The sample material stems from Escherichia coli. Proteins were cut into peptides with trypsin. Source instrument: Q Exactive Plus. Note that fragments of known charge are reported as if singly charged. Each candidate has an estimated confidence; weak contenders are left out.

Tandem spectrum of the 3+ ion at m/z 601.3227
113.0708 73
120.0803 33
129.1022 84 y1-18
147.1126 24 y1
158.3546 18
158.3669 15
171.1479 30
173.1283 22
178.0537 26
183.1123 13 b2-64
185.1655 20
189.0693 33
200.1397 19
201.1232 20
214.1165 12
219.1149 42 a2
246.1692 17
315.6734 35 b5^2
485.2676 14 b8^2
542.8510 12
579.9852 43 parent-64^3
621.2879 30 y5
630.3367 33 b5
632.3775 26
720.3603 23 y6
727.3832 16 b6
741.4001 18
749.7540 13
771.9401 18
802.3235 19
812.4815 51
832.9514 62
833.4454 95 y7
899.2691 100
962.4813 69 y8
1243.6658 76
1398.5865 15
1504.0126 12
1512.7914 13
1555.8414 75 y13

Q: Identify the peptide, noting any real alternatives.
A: M(ox)VVRQPLELVDMVEK (very high)

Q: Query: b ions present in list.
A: b5, b6 and b8.

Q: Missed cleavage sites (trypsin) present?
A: Missed sites: 1, after R4.

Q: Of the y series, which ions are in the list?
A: y1, y5, y6, y7, y8 and y13.

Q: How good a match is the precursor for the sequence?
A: Expected m/z 601.3232; deviation -0.8 ppm.